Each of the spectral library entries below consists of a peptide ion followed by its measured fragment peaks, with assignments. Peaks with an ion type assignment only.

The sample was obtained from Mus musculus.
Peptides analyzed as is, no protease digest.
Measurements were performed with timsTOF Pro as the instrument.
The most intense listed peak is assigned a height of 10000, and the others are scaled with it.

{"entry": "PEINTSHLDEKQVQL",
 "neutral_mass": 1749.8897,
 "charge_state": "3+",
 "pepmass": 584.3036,
 "masses": [746.375, 762.909, 827.418, 1007.482, 1136.523, 1375.648, 1392.678],
 "heights": [2771, 2355, 6563, 5036, 4498, 10000, 6086],
 "label": ["b13++", "y13++", "y14++", "b9+", "b10+", "b12-NH3+", "b12+"]}
Chance of being right: 0.99

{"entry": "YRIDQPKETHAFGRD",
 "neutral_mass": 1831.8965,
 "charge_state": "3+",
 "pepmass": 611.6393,
 "masses": [303.145, 494.226, 531.246, 548.274, 565.272, 605.627, 659.307, 670.338, 676.340, 702.328, 803.367, 901.484, 932.415, 1030.521, 1131.580, 1157.574, 1240.643, 1250.598, 1268.622, 1513.704, 1832.893],
 "heights": [113, 385, 113, 859, 1298, 204, 193, 203, 861, 709, 576, 163, 363, 470, 204, 336, 420, 289, 482, 239, 10000],
 "label": ["b2-NH3+", "y4+", "b4-NH3+", "b4+", "y5+", "precursor-H2O+++", "b5-NH3+", "b11++", "b5+", "y6+", "y7+", "b7+", "y8+", "b8+", "b9+", "y10+", "a10+", "b10-H2O+", "b10+", "y13+", "precursor+"]}
Chance of being right: 0.99

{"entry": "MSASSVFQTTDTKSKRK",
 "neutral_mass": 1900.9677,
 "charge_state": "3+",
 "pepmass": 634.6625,
 "masses": [272.105, 518.336, 532.798, 646.436, 711.396, 747.481, 833.453, 862.503, 963.558, 1064.603, 1175.638, 1192.658, 1321.720, 1339.727, 1438.798, 1507.809, 1525.827, 1594.852, 1612.860, 1666.879, 1683.892, 1752.904, 1770.926],
 "heights": [562, 841, 387, 398, 459, 2020, 380, 611, 1382, 2174, 1451, 2490, 1092, 6987, 1885, 581, 4739, 1013, 6812, 720, 8457, 2561, 10000],
 "label": ["b3-H2O+", "y4+", "y9++", "y5+", "y12-NH3++", "y6+", "y15-H2O++", "y7+", "y8+", "y9+", "y10-NH3+", "y10+", "y11-H2O+", "y11+", "y12+", "y13-H2O+", "y13+", "y14-H2O+", "y14+", "y15-NH3+", "y15+", "y16-H2O+", "y16+"]}
Chance of being right: 0.99